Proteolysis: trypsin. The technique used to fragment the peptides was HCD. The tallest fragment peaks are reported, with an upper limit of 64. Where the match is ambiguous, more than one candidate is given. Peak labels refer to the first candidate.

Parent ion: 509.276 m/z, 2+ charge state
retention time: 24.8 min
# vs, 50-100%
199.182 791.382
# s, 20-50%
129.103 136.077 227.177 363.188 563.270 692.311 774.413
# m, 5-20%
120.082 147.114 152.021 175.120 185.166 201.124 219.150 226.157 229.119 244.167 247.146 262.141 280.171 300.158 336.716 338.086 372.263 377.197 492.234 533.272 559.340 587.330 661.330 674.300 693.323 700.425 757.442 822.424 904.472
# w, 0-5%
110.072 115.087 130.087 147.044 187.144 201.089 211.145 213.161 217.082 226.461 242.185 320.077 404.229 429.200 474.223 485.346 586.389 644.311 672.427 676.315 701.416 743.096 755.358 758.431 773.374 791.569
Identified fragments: 147.114 = y1, 262.141 = y2, 363.188 = y3, 492.234 = y4, 563.270 = y5, 692.311 = y6, 791.382 = y7, 904.472 = y8, 227.177 = b2, 129.103 = y1-H2O, 130.087 = y1-NH3, 474.223 = y4-H2O, 674.300 = y6-H2O, 773.374 = y7-H2O, 199.182 = a2, 185.166 = internal LV-CO, 201.089 = internal EA, 201.124 = internal VE-CO, 213.161 = internal LV, 217.082 = internal TD, 229.119 = internal VE, 300.158 = internal VEA, 429.200 = internal VEAE
Leading candidate: LLVEAETDK
Chance of being right: 99%
Modifications: none; Theoretical neutral mass: 1016.5390 Da; Explained intensity: 60%